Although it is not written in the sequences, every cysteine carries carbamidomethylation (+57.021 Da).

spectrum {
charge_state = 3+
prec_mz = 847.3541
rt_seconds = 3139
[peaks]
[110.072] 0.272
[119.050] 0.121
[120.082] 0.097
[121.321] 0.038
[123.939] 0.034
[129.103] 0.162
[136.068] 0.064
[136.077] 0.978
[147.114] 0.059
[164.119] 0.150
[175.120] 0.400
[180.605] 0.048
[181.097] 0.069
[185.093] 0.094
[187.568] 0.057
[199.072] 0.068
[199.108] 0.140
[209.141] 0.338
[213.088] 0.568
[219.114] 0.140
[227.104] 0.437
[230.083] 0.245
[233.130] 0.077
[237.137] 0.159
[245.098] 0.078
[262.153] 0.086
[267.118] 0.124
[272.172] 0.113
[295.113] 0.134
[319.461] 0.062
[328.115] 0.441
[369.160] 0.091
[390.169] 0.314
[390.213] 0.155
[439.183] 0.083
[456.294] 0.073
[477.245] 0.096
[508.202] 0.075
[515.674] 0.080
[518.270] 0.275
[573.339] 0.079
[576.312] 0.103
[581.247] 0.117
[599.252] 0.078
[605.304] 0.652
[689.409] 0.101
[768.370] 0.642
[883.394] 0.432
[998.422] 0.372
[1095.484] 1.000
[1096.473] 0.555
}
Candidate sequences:
  YMFPM[Oxidation]GTPDPEYPDDYSQGGTR (85%)
  something else (15%)
Modified residues: oxidation on M5
Share of listed intensity explained: 67%
Bond coverage: 9 of 21
Matched peaks: 120.08 = immonium F, 136.08 = immonium Y, 175.12 = y(1), 181.10 = internal TP-H2O, 185.09 = internal PD-CO, 199.11 = internal TP, 213.09 = internal PD, 227.10 = internal PE, 245.10 = internal PM[Oxidation], 267.12 = a(2), 295.11 = b(2), 328.12 = internal PDD, 390.17 = internal PEY, 390.21 = y(4), 439.18 = internal PDPE, 518.27 = y(5), 605.30 = y(6), 768.37 = y(7), 883.39 = y(8), 998.42 = y(9), 1095.48 = y(10)

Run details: The sample under study is from Homo sapiens. Digestion was done with trypsin. Fragmentation was done with HCD.